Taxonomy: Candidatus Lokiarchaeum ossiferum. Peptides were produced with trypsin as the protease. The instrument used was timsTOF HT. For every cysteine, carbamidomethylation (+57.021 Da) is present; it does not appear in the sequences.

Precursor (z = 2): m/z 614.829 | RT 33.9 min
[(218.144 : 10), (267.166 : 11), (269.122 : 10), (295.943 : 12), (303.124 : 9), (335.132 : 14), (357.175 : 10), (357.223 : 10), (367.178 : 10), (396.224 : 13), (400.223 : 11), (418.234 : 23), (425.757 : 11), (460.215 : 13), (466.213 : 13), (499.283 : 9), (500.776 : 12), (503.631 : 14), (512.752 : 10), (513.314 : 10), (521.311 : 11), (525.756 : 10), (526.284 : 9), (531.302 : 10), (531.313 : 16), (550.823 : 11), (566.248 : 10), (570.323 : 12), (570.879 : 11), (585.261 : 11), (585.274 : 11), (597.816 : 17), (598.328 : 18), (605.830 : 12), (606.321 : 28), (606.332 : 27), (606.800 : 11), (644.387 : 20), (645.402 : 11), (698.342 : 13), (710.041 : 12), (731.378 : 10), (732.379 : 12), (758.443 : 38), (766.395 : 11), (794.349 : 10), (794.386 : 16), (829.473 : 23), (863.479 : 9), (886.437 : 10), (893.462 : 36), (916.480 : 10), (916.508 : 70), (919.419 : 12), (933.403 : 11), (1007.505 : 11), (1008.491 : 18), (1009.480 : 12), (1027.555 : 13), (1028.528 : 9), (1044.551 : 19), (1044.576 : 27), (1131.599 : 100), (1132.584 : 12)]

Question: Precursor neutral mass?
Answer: The m/z less the proton mass (1.00728), all multiplied by 2, is 1227.643 Da.

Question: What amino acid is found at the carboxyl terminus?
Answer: Lysine (K)

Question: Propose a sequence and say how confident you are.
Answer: PSQSANLLAEAK
Confidence: 99%
Other possibilities: none close

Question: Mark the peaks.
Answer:
y11+: 1131.599
y9+: 916.508
y7+: 758.443
precursor-NH3++: 606.321
y10+: 1044.576
y4+: 418.234
y8+: 829.473
y6+: 644.387
y5+: 531.313
y10-NH3+: 1027.555
b7+: 698.342
precursor-H2O++: 605.830
y4-H2O+: 400.223
b6+: 585.261

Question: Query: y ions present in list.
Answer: y4, y5, y6, y7, y8, y9, y10 and y11.